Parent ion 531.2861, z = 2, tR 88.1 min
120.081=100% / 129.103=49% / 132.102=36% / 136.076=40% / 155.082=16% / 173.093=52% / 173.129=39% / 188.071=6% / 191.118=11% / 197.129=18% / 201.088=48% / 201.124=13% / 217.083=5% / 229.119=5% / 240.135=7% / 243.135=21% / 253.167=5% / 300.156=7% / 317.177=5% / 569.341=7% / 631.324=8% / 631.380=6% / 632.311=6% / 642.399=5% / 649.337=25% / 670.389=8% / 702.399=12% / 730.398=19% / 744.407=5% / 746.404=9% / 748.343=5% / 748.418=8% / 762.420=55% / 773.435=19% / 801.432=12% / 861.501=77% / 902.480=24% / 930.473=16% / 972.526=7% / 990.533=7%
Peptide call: AEVLRTMEL [near certain]
Modified residues: none
Chemical formula: C45H80N12O15S
Intensity explained: 47%
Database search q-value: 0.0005
Species: Homo sapiens
Residues the ladder does not order: none
Identified fragments: 132.102 y1+ +L, 649.337 y5+, 762.420 y6+ +L, 990.533 y8+ +EV, 201.088 b2+ +AE, 300.156 b3+ +V, 569.341 b5+ +LR, 670.389 b6+ +T, 801.432 b7+ +M, 930.473 b8+ +E, 243.135 y2-H2O+, 631.324 y5-H2O+, 632.311 y5-NH3+, 744.407 y6-H2O+, 972.526 y8-H2O+, 173.093 a2+, 642.399 a6+, 773.435 a7+, 902.480 a8+, 201.124 int. EV-CO, 229.119 int. EV

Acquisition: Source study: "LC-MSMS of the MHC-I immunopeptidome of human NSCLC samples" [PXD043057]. The sample was obtained from Homo sapiens. Conditions of this sample: material: lung tumor tissue; clinical group: non-small cell lung carcinoma; extract: MHC class I immunoprecipitation (W6/32), eluted peptides. Protease treatment was omitted before the peptides were measured. Acquisition was done on orbitrap.